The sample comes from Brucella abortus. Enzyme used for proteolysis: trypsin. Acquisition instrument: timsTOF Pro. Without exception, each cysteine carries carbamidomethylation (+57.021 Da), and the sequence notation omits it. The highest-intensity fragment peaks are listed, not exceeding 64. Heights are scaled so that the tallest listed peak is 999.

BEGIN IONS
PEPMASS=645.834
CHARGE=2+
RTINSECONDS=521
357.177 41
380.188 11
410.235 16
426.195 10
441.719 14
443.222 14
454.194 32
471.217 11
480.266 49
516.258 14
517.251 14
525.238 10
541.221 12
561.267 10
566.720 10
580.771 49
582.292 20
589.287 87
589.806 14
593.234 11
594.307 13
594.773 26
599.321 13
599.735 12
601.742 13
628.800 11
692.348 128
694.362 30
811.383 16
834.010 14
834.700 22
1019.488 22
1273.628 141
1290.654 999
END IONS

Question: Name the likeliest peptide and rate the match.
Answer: IGADNKPDAHPR
Est. probability: 99%
Close rivals: none

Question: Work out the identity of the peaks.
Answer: b4 357.177; b9^2 441.719; a5 443.222; b5-NH3 454.194; b5 471.217; y4 480.266; y9-H2O^2 516.258; y11-NH3^2 580.771; b6-NH3 582.292; y11^2 589.287; b6 599.321; y6 692.348; b8 811.383; b10 1019.488; parent 1290.654

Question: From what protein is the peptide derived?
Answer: Hypothetical thiamine-phosphate pyrophosphorylase (BruAb1_1692, Q57BH3), residues 140 to 151.

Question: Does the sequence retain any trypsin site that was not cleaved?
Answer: No missed cleavages.

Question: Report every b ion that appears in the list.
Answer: b4, b5, b6, b8, b9 and b10.

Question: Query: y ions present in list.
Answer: y4, y6 and y11.